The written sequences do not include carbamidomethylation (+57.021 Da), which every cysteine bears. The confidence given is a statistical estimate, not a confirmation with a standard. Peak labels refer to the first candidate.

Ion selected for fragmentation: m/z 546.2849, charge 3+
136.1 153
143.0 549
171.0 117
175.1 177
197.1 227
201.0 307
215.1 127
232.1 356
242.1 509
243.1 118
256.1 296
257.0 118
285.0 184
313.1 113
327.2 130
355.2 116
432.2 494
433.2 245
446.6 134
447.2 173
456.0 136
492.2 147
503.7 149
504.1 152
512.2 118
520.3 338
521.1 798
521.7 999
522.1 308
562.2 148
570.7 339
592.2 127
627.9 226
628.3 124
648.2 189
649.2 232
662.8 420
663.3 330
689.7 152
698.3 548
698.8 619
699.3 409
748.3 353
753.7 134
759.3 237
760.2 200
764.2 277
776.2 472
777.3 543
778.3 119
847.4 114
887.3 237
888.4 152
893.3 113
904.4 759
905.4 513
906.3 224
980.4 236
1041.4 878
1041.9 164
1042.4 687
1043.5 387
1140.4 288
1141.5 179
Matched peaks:
143.0  b2
175.1  y1
215.1  y2-NH3
232.1  y2
242.1  b3
313.1  b4
432.2  y4
512.2  y9-H2O++
521.7  y9++
570.7  y10++
648.2  y6
662.8  y12++
698.8  y13++
748.3  y14++
759.3  y7-NH3
776.2  y7
887.3  y8-NH3
888.4  y8-NH3 iso1
904.4  y8
905.4  y8 iso1
1041.4  y9
1140.4  y10
1141.5  y10 iso1
Interpretation: AAVAALVHQQTDAEGR
Posterior probability: 99%
Chemical formula: C68H113N23O24 | Calculated monoisotopic mass: 1635.8329 Da | Mass error: -0.0 ppm | Backbone bonds with an ion: 11 of 15 | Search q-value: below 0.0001 | Source protein: magnesium chelatase (Tery_3224, Q10ZI2) | Protein positions: 835-850 | Measured neutral mass: 1635.833 Da

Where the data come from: Organism of origin: Trichodesmium erythraeum IMS101. Proteins extracted, embedded in polyacrylamide tube gel, reduced, alkylated, trypsin digested, peptides extracted; label-free LC-MS/MS on Orbitrap Fusion. Experimental condition: strain: IMS101. Digestion protease: trypsin. Instrument | Orbitrap Fusion. Fragment tolerance: 0.5 m/z.